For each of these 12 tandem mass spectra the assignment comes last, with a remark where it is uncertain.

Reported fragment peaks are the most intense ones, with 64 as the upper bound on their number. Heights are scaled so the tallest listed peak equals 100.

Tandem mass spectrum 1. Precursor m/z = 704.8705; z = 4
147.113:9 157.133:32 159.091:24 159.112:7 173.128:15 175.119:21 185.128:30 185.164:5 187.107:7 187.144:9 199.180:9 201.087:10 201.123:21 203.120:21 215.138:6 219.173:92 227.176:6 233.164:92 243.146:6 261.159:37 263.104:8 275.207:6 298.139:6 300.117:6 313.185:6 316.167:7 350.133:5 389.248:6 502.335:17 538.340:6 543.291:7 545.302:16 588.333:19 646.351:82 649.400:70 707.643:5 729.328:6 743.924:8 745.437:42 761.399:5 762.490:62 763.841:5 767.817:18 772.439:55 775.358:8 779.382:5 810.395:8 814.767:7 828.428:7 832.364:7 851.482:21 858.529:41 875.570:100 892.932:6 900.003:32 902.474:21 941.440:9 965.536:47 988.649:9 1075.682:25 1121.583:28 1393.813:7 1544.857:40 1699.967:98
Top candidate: LFDSIC(+57.02)NNNWFINTSLILFLNKK selected as M+2 [very low, 20%]; alternatively LFDSIC(+57.02)NN(+0.98)NWFINTSLILFLNKK selected as M+1 [very low, 20%]; alternatively LFDSIC(+57.02)NNN(+0.98)WFINTSLILFLNKK selected as M+1 [very low, 20%]; alternatively LFDSIC(+57.02)N(+0.98)NNWFINTSLILFLNKK selected as M+1 [very low, 15%]; alternatively other [very low, 25%]
Either deamidation, or the instrument picked a heavier isotope.
Ions assigned (top candidate):
875.570  y7
233.164  a2
649.400  y5
762.490  y6
858.529  y7-NH3
261.159  b2
1075.682  y9
159.091  imm. W
502.335  y4
988.649  y8
147.113  y1
832.364  b7-H2O
389.248  y3
243.146  b2-H2O
275.207  y2
538.340  y9²⁺
350.133  int. FDS

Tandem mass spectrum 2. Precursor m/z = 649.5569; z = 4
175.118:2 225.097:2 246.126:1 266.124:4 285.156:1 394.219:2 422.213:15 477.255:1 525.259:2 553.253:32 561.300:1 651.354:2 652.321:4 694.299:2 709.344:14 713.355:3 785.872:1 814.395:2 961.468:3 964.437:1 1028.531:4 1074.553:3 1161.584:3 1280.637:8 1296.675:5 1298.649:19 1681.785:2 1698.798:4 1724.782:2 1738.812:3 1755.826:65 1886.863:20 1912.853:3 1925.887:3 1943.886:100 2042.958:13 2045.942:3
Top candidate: none found

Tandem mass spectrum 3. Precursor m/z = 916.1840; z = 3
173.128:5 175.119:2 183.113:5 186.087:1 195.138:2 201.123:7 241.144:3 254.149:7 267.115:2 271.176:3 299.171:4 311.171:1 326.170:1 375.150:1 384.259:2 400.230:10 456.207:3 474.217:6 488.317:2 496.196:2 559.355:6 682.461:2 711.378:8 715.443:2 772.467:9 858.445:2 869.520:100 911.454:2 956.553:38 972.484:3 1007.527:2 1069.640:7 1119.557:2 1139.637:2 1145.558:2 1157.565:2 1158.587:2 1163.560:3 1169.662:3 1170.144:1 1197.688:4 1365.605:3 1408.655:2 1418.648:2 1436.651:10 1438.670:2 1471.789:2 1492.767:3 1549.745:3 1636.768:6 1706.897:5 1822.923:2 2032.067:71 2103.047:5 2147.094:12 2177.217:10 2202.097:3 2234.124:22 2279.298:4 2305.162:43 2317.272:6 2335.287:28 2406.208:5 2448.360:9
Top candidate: unknown

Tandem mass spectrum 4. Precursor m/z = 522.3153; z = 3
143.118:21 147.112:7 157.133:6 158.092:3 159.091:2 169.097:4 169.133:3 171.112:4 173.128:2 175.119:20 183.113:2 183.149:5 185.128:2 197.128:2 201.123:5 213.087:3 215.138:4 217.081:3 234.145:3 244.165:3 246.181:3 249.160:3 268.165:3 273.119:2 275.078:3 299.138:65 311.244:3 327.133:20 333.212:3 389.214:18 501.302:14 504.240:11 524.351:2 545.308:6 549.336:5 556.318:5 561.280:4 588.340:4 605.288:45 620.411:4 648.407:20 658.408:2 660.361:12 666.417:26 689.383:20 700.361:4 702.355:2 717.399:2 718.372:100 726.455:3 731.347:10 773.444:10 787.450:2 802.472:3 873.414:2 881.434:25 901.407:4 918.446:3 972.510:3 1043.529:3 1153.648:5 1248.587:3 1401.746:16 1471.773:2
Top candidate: EVVK(+14.02)PVPITSPAVSK [medium, 70%]; alternatively E(+14.02)VVKPVPITSPAVSK [very low, 15%]; alternatively other [very low, 15%]
The peaks do not settle the modification site.
Protein match: PDZ and LIM domain protein 5 (PDLIM5, Q96HC4)
Ions assigned (top candidate):
666.417  b6
689.383  y7
648.407  b6-H2O
501.302  y5
147.112  y1
201.123  a2
549.336  b5-H2O
588.340  y6
234.145  y2
802.472  y8
333.212  y3

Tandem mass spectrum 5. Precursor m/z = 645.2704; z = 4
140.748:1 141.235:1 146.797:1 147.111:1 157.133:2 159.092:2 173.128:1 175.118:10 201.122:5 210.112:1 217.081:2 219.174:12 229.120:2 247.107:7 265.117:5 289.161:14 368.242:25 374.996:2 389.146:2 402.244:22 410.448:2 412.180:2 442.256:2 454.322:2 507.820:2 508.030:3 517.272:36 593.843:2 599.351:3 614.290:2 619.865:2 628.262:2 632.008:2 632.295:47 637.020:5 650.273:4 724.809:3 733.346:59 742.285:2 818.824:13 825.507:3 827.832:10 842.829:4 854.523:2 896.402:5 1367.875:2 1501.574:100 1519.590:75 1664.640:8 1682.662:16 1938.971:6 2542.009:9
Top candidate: EYNELLMAISDSDYYTDDINR + a potassium ion in place of a proton (+37.956 Da) (site open) [low, 40%]; alternatively other [low, 60%]
Ions assigned:
1519.590  b13
733.346  y6
632.295  y5
517.272  y4
402.244  y3
1682.662  b14
289.161  y2
175.118  y1
1664.640  b14-H2O
201.122  int. IS
265.117  a2
896.402  y7
217.081  int. TD
614.290  y5-H2O
389.146  b3-H2O
173.128  int. IS-CO

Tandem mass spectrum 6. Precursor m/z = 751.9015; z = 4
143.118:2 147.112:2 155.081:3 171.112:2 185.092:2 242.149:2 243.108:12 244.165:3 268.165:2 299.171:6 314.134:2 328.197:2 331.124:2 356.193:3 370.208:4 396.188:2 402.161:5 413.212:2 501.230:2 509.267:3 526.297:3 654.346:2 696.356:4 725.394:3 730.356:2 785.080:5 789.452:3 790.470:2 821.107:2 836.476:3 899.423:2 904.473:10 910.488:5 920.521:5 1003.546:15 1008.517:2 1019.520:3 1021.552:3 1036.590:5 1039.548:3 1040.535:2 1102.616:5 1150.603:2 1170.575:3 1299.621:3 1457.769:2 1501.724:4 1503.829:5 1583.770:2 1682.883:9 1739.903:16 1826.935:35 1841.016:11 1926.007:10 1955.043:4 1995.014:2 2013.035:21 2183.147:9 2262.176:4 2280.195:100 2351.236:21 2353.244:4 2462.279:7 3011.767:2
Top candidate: GGQIGLQAPGLSVSGPQGHLESGSGK(+14.02)VTFPK [medium, 70%]; alternatively other [very low, 30%]
Ions assigned:
2280.195  y23
1826.935  y18
2013.035  y20
2351.236  y24
1739.903  y17
1003.546  y10-H2O
243.108  b3
1926.007  y19
2183.147  y22
1682.883  y16
2462.279  y25-NH3
299.171  int. GQI
2262.176  y23-H2O
370.208  int. GLQA
356.193  b4
526.297  b6
244.165  y2
725.394  b8
155.081  int. PG
509.267  b6-NH3
413.212  b5
242.149  int. QI
268.165  int. PGL
1150.603  y11
143.118  int. IG-CO
171.112  int. IG
328.197  a4
1995.014  y20-H2O
1457.769  y14
147.112  y1
396.188  b5-NH3

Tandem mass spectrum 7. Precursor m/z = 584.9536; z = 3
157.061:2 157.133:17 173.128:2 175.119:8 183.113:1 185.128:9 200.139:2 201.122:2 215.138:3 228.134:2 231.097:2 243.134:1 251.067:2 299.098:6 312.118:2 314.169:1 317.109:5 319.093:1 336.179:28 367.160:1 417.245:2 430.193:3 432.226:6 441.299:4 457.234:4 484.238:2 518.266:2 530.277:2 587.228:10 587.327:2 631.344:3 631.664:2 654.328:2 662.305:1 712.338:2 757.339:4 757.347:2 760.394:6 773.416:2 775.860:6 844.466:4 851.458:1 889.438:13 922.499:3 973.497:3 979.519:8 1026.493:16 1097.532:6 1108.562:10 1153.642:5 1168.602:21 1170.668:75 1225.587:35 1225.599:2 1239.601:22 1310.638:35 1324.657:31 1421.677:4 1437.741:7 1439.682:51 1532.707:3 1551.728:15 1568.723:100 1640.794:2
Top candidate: no confident match

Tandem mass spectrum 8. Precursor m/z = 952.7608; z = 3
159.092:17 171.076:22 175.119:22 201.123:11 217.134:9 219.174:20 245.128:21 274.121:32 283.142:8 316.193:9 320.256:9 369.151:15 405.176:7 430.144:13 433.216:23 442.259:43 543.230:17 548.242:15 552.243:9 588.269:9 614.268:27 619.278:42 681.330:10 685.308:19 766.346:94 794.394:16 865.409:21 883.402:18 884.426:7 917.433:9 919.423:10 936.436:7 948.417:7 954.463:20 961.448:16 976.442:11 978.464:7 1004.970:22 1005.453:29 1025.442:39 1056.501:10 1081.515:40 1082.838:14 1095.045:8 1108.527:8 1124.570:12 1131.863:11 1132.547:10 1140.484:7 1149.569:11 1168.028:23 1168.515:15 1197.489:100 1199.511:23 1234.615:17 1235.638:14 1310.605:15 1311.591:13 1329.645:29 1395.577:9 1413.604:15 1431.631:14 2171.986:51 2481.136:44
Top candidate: SSFTFWKDEESSLLGDC(+57.02)VFADSNGR selected as M+2 [high, 99%]
Elemental formula: C124H180N32O44S; Bonds covered: 12 of 24; Protein match: Secretory phospholipase A2 receptor (PLA2R1, Q13018)
Ions assigned:
1197.489  y11
766.346  y7
619.278  y6
1025.442  y9
433.216  y4
175.119  y1
865.409  y8
159.092  imm. W
548.242  y5
1310.605  y12
1413.604  b12-H2O
1431.631  b12
919.423  y17-H2O²⁺
552.243  b5-H2O
405.176  b4-H2O
884.426  b7
1140.484  y10

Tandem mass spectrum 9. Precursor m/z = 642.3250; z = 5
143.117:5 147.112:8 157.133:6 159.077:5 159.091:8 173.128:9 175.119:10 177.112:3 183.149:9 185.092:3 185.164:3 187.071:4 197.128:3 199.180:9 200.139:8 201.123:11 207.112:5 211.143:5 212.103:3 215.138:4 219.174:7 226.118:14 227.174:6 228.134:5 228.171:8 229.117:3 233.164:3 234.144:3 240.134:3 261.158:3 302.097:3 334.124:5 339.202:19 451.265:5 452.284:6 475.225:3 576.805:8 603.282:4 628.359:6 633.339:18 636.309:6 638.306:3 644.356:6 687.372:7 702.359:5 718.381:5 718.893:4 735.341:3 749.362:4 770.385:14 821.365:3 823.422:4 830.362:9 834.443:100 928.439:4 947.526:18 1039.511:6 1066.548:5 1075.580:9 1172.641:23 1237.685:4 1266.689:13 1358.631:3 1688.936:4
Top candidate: AKDADLRPGDIIVAIN(+0.98)GESAEGMLHAEAQSK [low, 40%]; alternatively other [low, 60%]
Ions assigned:
633.339  b12²⁺
770.385  y7
830.362  y16²⁺
147.112  y1
200.139  b2
576.805  b11²⁺
636.309  y12²⁺
1039.511  b10
821.365  y16-H2O²⁺
735.341  y14-H2O²⁺
1358.631  y13
185.092  b4-NH3²⁺
234.144  y2

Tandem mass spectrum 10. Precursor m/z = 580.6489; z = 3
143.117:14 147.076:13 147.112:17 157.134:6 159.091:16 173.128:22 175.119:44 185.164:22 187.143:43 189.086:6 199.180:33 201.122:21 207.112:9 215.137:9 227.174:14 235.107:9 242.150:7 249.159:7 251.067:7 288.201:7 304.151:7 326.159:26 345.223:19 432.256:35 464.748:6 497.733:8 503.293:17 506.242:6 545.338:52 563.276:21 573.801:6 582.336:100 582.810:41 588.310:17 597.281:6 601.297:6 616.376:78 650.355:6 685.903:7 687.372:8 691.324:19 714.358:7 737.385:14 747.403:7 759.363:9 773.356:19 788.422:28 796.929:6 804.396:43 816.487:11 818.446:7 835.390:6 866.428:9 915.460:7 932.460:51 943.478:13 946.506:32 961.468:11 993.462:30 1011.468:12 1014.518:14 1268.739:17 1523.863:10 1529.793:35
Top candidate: FSGSK(+14.02)SGTSASLAISGLR [medium, 75%]; alternatively other [very low, 25%]
Ions assigned:
616.376  y6
545.338  y5
175.119  y1
432.256  y4
993.462  b11-H2O
788.422  y17-NH3²⁺
345.223  y3
1011.468  b11
816.487  y8
235.107  b2
207.112  a2
497.733  b11-NH3²⁺
288.201  y2
796.929  y17²⁺
835.390  b9-H2O
506.242  b11²⁺

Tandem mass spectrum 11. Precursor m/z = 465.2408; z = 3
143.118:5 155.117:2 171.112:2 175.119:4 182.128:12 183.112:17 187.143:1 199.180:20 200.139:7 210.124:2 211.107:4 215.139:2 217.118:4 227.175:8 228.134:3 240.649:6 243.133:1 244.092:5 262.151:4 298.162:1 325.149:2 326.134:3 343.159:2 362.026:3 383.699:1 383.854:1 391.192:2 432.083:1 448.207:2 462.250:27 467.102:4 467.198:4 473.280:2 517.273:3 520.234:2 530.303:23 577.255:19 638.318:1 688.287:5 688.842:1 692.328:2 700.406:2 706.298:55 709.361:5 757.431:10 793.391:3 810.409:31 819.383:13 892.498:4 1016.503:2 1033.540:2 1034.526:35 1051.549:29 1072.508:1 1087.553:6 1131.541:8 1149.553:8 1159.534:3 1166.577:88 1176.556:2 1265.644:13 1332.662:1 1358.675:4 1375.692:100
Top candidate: none found

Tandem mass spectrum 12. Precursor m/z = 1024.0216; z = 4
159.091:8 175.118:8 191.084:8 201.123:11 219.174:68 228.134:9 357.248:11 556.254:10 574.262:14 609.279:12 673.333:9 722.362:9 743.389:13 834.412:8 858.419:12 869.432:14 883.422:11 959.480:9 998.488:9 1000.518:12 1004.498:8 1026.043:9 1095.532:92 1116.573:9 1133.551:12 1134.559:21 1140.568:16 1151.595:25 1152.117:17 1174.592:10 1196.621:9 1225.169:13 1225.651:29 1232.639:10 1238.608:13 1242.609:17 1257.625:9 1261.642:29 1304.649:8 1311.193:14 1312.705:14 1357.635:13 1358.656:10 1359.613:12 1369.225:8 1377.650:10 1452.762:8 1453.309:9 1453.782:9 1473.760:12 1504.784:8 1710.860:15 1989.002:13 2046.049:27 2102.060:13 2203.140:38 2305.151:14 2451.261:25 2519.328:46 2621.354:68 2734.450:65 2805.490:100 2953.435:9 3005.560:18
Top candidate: SMQGGLVGNDETVALTAFVTIALHH(+57.02)GLAVFQDEGAEPLK [low, 60%]; alternatively SMQGGLVGNDETVALTAFVTIALH(+57.02)HGLAVFQDEGAEPLK [very low, 10%]; alternatively other [very low, 30%]
The peaks do not settle the modification site.
Ions assigned (top candidate):
2805.490  y26
2621.354  y24
2734.450  y25
2203.140  y20
1151.595  y21²⁺
3005.560  y28
1710.860  y32²⁺
574.262  b6
1311.193  y24²⁺
1989.002  y18
2102.060  y19
743.389  y7
1225.169  y22²⁺
1473.760  y14
858.419  y8
1133.551  y10
1359.613  b14
357.248  y3
201.123  int. TV
1232.639  y11
556.254  b6-H2O
959.480  y17²⁺
673.333  b7
228.134  int. GGL
1452.762  y27²⁺
191.084  a2
834.412  y15²⁺

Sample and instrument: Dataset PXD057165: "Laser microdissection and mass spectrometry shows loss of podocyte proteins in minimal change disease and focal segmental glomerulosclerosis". Species of origin: Homo sapiens. Digested with trypsin. The instrument was Q Exactive.